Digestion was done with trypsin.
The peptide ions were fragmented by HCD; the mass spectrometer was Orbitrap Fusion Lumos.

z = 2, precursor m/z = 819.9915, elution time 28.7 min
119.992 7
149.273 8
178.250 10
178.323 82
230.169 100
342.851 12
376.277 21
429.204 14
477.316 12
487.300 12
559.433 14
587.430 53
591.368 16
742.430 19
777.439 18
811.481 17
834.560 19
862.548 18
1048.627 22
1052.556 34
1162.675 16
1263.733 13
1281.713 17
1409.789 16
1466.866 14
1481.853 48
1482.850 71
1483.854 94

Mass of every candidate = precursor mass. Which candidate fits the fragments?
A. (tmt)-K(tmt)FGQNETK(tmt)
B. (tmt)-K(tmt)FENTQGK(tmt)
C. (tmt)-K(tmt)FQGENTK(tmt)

(tmt)-K(tmt)FQGENTK(tmt), choice C. Totals of matched b and y ions: 6 for A, 4 for B and 10 for C.

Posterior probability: 99%
Annotated peaks: y1 376.277; y2 477.316; y3 591.368; y5 777.439; y7 1052.556; b1 587.430; b3 862.548; b5 1048.627; b6 1162.675; b7 1263.733; a1 559.433; a3 834.560; prec-NH3^2 811.481; whole tag 230.169